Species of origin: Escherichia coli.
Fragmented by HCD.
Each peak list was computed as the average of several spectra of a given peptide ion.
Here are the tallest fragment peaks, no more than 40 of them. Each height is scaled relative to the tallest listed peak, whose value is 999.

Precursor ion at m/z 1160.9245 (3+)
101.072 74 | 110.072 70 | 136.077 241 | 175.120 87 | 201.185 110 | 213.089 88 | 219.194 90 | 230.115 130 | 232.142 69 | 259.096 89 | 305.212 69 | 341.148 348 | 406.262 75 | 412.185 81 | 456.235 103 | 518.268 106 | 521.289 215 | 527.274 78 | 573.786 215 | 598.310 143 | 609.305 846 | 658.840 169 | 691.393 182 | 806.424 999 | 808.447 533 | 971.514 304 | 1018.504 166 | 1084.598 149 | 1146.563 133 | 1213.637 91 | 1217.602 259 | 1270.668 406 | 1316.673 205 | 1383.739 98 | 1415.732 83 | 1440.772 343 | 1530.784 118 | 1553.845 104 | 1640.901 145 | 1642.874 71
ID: [+304.2054]-TDGLDPDQAVVDFYSLGLGEIYPIAASHGR [99%]
Monoisotopic mass: 3479.7516 Da | Protein match: GTPase Der (der, P0A6P5) | Organism: Escherichia coli
Identified fragments: Imm-Q at 101.072 | Imm-H at 110.072 | Imm-Y at 136.077 | y1 at 175.120 | int DP at 213.089 | int AAS at 230.115 | y2 at 232.142 | tag ion at 305.212 | int PDQ at 341.148 | b1 at 406.262 | int PDQA at 412.185 | y4 at 456.235 | b2 at 521.289 | y5 at 527.274 | y6 at 598.310 | b4 at 691.393 | b5 at 806.424 | y8 at 808.447 | y9 at 971.514 | b7 at 1018.504 | y10 at 1084.598 | b8 at 1146.563 | y11 at 1213.637 | b9 at 1217.602 | y12 at 1270.668 | b10 at 1316.673 | y13 at 1383.739 | b11 at 1415.732 | y14 at 1440.772 | b12 at 1530.784 | y15 at 1553.845 | y16 at 1640.901